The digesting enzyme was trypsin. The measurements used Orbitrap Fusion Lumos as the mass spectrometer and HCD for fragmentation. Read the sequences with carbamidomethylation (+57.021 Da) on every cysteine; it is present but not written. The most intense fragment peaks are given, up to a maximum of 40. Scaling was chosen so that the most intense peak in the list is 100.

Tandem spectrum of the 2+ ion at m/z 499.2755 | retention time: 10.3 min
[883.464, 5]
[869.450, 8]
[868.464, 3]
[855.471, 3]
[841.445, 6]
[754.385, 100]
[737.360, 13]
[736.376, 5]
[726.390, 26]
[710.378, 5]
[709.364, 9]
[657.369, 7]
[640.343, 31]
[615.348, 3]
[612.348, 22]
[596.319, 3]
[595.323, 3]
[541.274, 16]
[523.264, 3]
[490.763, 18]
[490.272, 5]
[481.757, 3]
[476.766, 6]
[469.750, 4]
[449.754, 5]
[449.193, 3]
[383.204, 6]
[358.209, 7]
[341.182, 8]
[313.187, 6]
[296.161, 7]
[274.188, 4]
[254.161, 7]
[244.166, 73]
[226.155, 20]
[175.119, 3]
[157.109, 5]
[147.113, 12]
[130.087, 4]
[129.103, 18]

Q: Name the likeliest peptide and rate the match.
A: RPEGTVNPK
Estimated confidence: confident, 99%
Competing matches: nothing close

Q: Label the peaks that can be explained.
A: b7 754.385, y2 244.166, b6 640.343, a7 726.390, a6 612.348, y2-H2O 226.155, y1-H2O 129.103, parent-NH3++ 490.763, b5 541.274, b7-NH3 737.360, y1 147.113, y3-NH3 341.182, y3 358.209, b2 254.161, b3 383.204, y8 841.445, parent-H2O++ 490.272, b7-H2O 736.376, y1-NH3 130.087, b5-H2O 523.264, y6 615.348

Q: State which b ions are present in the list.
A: b2, b3, b5, b6 and b7.

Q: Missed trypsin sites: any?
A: No missed cleavages.

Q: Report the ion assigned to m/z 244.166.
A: m/z 244.166 is due to y2, that is, the last 2 residues (PK), charge 1+.